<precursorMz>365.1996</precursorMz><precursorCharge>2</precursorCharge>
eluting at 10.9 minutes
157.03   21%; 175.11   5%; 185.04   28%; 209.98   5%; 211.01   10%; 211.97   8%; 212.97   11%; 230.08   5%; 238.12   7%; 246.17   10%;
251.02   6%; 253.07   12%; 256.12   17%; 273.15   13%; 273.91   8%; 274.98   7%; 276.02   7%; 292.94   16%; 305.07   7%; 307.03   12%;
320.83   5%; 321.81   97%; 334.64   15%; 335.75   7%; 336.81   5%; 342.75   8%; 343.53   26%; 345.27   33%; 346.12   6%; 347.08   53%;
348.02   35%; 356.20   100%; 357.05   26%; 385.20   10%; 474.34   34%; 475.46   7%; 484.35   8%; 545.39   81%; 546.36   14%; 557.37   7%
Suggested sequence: SPAEVAR - 0.99
Elemental formula: C30H52N10O11 | Calculated monoisotopic mass: 728.3817 Da | Matched intensity: 61% | Bond coverage: 6 of 6 | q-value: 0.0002 | Precursor neutral mass: 728.385 Da
Marked peaks:
157.03: a2
175.11: y1
185.04: b2
238.12: b3-H2O
246.17: y2
256.12: b3
273.15: y5^2
321.81: y6^2
345.27: y3
356.20: p-H2O^2
385.20: b4
474.34: y4
475.46: y4 iso1
484.35: b5
545.39: y5
546.36: y5 iso1

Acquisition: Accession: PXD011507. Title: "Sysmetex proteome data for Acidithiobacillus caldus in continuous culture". Taxon: Acidithiobacillus caldus. Reference proteome of the acidophilic sulfur-oxidising bacterium Acidithiobacillus caldus grown axenically in continuous culture, part of a biomining project studying planktonic and biofilm cells of single and mixed acidophile cultures on chalcopyrite. Sample details: strain: DSM 8584; genome: GCF_000175575.2; setting: axenic continuous culture, 38 °C; medium: Mackintosh basal salt medium with 5 mM potassium tetrathionate, pH 2.0. Protease: trypsin. The spectra come from LTQ Orbitrap Elite, and fragmentation was by CID. The fragment scans are low resolution (about ±0.5 m/z).